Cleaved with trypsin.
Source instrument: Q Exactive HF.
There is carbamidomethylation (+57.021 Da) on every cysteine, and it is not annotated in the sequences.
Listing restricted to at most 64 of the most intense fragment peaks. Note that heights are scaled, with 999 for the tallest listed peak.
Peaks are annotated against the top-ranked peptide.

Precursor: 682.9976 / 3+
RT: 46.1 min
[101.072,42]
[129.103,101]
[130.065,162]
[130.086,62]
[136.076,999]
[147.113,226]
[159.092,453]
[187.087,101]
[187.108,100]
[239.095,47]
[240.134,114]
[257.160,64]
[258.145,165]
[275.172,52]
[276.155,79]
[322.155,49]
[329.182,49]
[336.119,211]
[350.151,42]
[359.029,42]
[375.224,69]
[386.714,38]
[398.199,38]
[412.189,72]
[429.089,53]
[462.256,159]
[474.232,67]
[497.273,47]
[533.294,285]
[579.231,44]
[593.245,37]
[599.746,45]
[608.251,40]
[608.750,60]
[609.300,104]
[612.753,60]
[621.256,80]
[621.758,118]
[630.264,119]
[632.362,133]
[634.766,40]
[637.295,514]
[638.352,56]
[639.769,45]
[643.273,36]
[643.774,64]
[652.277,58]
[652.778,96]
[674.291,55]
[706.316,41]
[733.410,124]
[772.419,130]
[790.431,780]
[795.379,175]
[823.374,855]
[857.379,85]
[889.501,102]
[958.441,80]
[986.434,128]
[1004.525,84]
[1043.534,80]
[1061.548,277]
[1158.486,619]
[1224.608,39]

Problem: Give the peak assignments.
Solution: 129.103 (y(1)-H2O+), 130.086 (y(1)-NH3+), 136.076 (immonium Y), 147.113 (y(1)+), 159.092 (immonium W), 187.108 (internal SV), 258.145 (y(2)-H2O+), 276.155 (y(2)+), 322.155 (internal YW-CO), 329.182 (internal GTVA), 336.119 (internal YGD), 350.151 (internal YW), 375.224 (y(3)+), 386.714 (y(8)-H2O++), 412.189 (b(6)++), 462.256 (y(4)+), 474.232 (b(4)+), 533.294 (y(5)+), 609.300 (a(5)+), 632.362 (y(6)+), 637.295 (b(5)+), 733.410 (y(7)+), 772.419 (y(8)-H2O+), 790.431 (y(8)+), 795.379 (a(6)+), 823.374 (b(6)+), 889.501 (y(9)+), 958.441 (a(7)+), 986.434 (b(7)+), 1004.525 (y(10)+), 1043.534 (y(11)-H2O+), 1061.548 (y(11)+), 1158.486 (b(9)+), 1224.608 (y(12)+)

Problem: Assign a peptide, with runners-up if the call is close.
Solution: {"RTESYWYGDVGTVASVEK": "confident, 99%"}

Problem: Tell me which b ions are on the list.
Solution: b4, b5, b6, b7 and b9.

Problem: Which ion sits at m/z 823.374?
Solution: m/z 823.374 is b(6)+: the first 6 residues (RTESYW), charge 1+.